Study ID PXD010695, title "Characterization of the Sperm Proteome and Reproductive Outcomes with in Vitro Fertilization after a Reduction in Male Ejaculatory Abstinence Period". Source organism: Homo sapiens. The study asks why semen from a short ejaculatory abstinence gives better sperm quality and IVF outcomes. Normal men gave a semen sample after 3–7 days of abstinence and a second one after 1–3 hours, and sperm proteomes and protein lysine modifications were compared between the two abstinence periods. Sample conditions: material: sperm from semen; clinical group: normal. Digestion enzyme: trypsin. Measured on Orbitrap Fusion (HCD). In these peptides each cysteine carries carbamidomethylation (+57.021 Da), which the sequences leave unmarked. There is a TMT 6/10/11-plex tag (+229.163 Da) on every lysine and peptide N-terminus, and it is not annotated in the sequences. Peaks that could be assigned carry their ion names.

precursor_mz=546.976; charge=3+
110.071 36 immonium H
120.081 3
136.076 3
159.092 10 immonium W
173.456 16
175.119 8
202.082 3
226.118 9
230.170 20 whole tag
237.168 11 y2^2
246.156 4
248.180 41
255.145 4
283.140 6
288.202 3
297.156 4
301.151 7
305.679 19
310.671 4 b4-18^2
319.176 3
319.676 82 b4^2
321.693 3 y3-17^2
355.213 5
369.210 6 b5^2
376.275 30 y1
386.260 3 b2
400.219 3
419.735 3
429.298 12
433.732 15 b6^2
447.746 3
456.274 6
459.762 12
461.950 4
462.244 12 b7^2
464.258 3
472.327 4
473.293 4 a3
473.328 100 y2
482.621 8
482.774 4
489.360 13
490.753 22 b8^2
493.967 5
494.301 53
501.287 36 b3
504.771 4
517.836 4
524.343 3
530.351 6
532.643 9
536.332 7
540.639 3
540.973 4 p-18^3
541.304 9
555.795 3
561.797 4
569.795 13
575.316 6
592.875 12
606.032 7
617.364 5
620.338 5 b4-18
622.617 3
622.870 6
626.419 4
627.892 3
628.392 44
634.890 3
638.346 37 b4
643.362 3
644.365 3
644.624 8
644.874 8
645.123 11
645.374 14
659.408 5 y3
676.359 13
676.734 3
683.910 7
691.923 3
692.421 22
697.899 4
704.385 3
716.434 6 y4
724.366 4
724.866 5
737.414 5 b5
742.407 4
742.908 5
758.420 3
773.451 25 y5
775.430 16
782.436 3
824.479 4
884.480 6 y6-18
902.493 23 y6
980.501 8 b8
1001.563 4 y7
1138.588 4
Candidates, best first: {"GVN[Deamidated]HVEGGWPK": "probable, 90%"}
Mods: deamidation on N3; Matched intensity: 48%; Cleavages seen: 9 of 10; Protein's organism: Homo sapiens; Neutral mass: 1637.906 Da; Stretches of unproven order: G1-V2